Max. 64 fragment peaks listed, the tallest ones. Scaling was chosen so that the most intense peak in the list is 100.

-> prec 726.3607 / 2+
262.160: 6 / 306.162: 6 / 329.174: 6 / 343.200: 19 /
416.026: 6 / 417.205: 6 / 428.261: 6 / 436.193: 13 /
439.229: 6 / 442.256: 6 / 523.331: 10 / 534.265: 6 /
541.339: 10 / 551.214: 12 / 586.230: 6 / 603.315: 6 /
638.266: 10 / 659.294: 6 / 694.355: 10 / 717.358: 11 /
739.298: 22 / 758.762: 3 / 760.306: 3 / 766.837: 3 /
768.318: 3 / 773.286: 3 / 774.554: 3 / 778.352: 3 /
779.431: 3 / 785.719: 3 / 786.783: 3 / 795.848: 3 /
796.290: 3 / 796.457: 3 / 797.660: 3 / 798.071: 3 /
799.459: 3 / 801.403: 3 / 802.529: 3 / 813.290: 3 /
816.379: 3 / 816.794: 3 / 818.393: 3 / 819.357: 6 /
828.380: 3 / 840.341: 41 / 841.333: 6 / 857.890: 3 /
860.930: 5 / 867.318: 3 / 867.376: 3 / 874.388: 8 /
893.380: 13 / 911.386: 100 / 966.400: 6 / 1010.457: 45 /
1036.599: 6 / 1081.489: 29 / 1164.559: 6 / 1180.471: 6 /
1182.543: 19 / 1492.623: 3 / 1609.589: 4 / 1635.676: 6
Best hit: IGVTAVATTSDC[Carbamidomethyl]TR [firm]
Modified residues: carbamidomethylation on C12 | Molecular formula: C58H102N18O23S | Monoisotopic mass: 1450.7086 Da | Matched intensity: 57% | Backbone bonds with an ion: 9 of 13 | Residues the ladder does not order: I1-V3, C12-R14
Explained peaks:
m/z 911.386: y8
m/z 1010.457: y9
m/z 840.341: y7
m/z 1081.489: y10
m/z 739.298: y6
m/z 1182.543: y11
m/z 436.193: y3
m/z 893.380: y8-H2O
m/z 551.214: y4
m/z 717.358: parent-H2O 2+
m/z 523.331: b6-H2O
m/z 541.339: b6
m/z 638.266: y5
m/z 796.457: b9-H2O

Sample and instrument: The sample was taken from Sus scrofa domesticus. Recorded for this sample: material: spermatozoa. Proteins were subjected to digestion with trypsin. Instrument of acquisition: TripleTOF 5600.